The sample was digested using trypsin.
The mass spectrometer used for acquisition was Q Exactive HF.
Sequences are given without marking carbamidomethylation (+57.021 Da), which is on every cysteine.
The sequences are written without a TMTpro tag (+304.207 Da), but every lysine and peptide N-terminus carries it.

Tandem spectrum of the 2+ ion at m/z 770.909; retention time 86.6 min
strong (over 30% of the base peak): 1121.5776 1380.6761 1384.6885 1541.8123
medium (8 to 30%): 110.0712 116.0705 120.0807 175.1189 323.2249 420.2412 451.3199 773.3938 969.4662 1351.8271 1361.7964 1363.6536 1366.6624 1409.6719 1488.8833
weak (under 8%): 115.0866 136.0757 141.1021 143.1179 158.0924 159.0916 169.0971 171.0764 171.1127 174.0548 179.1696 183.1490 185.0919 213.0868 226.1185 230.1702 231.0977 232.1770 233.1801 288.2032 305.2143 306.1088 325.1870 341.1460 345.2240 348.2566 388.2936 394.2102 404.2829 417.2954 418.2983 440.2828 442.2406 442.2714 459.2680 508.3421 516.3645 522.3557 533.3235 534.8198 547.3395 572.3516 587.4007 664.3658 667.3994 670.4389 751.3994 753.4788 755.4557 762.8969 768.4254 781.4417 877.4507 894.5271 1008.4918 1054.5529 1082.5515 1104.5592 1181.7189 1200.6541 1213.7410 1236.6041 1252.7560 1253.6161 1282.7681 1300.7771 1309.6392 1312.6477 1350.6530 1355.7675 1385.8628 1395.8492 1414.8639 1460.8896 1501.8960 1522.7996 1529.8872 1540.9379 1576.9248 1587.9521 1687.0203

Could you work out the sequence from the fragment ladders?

From precursor m/z 770.909 and charge 2+, the neutral mass comes to 1539.803 Da.

Series: y; read from: C-terminus; start: water plus a proton (19.018):
y1 175.1189: +156.1011 = R
y2 288.2032: +113.0843 = L/I
y3 345.2240: +57.0208 = G
y4 459.2680: +114.0440 = N
y5 572.3516: +113.0836 = L/I
y? 877.4507: +305.0991 = residues left unassigned
y? 1008.4918: +131.0411 = M
y? 1121.5776: +113.0858 = L/I
Subtracting the last y ion from MH+: 419.23 = D with the terminal +304.21

b series, read from the N-terminus, starting from a proton (1.007):
b1 420.2412: +419.2339 = D with the terminal +304.21
b2 533.3235: +113.0823 = L/I
b3 664.3658: +131.0423 = M
b4 751.3994: +87.0336 = S
b? 969.4662: +218.0668 = a gap (could be A + M(+15.99), or M + S, in either order)
b? 1082.5515: +113.0853 = L/I
b? 1253.6161: +171.0646 = a gap (could be G + N, in either order)
The last b ion falls 269.18 short of MH+ minus water, which corresponds to a gap (could be L/I + R, in either order)

Reading, N- to C-terminus: DLMS(218.0668 Da)LNGLR (unresolved stretches are given as masses). L stands for leucine or isoleucine, which have the same mass.

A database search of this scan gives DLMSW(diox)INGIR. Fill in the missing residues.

W(diox) accounts for the 218.0668 gap (calc. 218.069).
Total: 1539.804 Da calculated, 1539.803 Da from the precursor.

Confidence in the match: probable, 90%
Marked peaks: 175.1189 [y1], 288.2032 [y2], 345.2240 [y3], 459.2680 [y4], 572.3516 [y5], 877.4507 [y7], 1008.4918 [y8], 1121.5776 [y9], 420.2412 [b1], 533.3235 [b2], 664.3658 [b3], 751.3994 [b4], 969.4662 [b5], 1082.5515 [b6], 1253.6161 [b8], 158.0924 [y1-NH3], 442.2406 [y4-NH3], 773.3938 [y6-NH3], 1104.5592 [y9-NH3], 1054.5529 [a6], 159.0916 [immonium W], 305.2143 [cleaved tag]